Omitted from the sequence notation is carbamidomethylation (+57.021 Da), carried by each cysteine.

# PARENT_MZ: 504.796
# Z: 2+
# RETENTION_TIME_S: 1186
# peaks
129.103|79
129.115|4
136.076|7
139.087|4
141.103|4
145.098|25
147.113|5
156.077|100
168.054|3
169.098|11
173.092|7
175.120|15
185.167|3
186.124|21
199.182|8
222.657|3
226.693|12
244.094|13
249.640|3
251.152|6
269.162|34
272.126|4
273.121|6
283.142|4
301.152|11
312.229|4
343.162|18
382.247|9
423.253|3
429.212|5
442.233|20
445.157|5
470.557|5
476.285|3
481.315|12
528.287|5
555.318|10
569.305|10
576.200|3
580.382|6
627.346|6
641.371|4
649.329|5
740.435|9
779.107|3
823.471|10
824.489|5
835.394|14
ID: GKDQVVILH
P(correct): 0.99
Chemical formula: C45H77N13O13 | Share of listed intensity explained: 54% | Bonds covered: 8 of 8 | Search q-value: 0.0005 | Source protein: RNA cytidine acetyltransferase (NAT10, Q9H0A0) | Protein positions: 33-41 | Protein's organism: Homo sapiens
Interpreted peaks: 156.077 (y1), 169.098 (b2-NH3), 186.124 (b2), 244.094 (int. DQ), 251.152 (y2-H2O), 269.162 (y2), 283.142 (b3-H2O), 301.152 (b3), 312.229 (int. VVI), 343.162 (int. DQV), 382.247 (y3), 429.212 (b4), 442.233 (int. DQVV), 476.285 (y8^2+), 481.315 (y4), 528.287 (b5), 580.382 (y5), 627.346 (b6), 740.435 (b7), 823.471 (y7)

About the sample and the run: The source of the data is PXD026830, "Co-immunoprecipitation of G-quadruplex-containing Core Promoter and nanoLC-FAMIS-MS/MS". Biological source: Homo sapiens. The study asks how G-quadruplex structures in core promoter DNA influence transcription by identifying nuclear proteins that bind a biotin-labeled G4-forming core promoter DNA. Pull-downs with HEK293T nuclear extract were done with or without the G4-stabilizing ligand TMPyP4 (20 µM). Cleavage enzyme: trypsin. The mass spectrometer used was Orbitrap Exploris 480, with HCD as the fragmentation method.